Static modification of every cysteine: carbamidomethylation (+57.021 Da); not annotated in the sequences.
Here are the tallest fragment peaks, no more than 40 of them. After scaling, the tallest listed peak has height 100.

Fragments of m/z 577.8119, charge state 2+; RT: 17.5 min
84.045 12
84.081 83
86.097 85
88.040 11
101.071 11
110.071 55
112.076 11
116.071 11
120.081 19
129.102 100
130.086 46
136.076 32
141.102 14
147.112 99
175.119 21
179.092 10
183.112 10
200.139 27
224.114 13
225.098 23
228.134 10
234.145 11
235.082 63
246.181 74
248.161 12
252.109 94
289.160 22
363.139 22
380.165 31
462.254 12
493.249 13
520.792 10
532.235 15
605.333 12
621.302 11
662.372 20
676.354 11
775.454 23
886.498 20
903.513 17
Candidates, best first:
1. NHQLSLTDVK, firm, 99%
Mods: none
Formula: C49H83N15O17
Calculated monoisotopic mass: 1153.6091 Da
Measured neutral mass: 1153.609 Da
Order not shown by the fragments: S5-L6, T7-D8
Explained peaks: y1-H2O at 129.102, y1 at 147.112, b2 at 252.109, L/I immonium at 86.097, K-NH3 immonium at 84.081, y2 at 246.181, b2-NH3 at 235.082, H immonium at 110.071, y1-NH3 at 130.086, b3 at 380.165, y7 at 775.454, b3-NH3 at 363.139, y6 at 662.372, y8 at 903.513, b4 at 493.249, a2 at 224.114, y4 at 462.254, Q-NH3 immonium at 84.045, Q immonium at 101.071, D immonium at 88.040, y9++ at 520.792

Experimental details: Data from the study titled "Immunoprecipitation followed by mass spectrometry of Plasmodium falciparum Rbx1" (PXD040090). The sample material stems from Plasmodium falciparum 3D7. Interaction partners of the Plasmodium falciparum RING-box protein Rbx1 were identified by Myc-Trap immunoprecipitation from parasites episomally expressing myc-tagged PfRbx1. Wild type D10 parasites processed the same way served as the control, with three experiments each. Recorded for this sample: genotype: episomal PfRbx1-myc expression; treatment: Myc-Trap immunoprecipitation; extract: anti-Myc immunoprecipitate eluate. Protease used: trypsin. Note that the data were acquired on Q Exactive HF with HCD fragmentation.